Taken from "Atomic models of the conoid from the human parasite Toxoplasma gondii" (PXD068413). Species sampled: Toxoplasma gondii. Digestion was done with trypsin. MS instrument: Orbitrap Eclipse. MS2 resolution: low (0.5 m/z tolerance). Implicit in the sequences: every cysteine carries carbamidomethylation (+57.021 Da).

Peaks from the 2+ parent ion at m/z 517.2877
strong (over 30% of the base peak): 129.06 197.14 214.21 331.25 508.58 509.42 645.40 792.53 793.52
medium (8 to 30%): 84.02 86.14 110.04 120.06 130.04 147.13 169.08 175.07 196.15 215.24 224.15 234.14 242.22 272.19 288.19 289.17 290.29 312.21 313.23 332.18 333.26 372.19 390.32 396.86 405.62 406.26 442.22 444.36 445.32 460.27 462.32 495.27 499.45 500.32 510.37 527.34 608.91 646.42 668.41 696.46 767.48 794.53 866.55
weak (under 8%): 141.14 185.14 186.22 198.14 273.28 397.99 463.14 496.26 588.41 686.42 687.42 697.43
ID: QIFGKEPSK (firm)
Mods: none; Elemental formula: C47H76N12O14; Theoretical neutral mass: 1032.5604 Da; Precursor error: +0.4 ppm; Cleavages seen: 7 of 8; Protein: Heat shock protein (TGME49_251780, A0A125YYP6); Position in protein: 455-463; Organism: Toxoplasma gondii; Measured neutral mass: 1032.561 Da; Residues whose order the peaks leave open: Q1-I2
Fragment annotation:
- 86.14: L/I immonium
- 120.06: F immonium
- 129.06: y1-H2O
- 147.13: y1
- 214.21: a2
- 224.15: b2-H2O
- 234.14: y2
- 242.22: b2
- 313.23: y3-H2O
- 331.25: y3
- 372.19: b3-NH3
- 396.86: y7 2+
- 442.22: y4-H2O
- 460.27: y4
- 508.58: parent-H2O 2+
- 588.41: y5
- 645.40: y6
- 686.42: b6-NH3
- 792.53: y7
- 793.52: y7 13C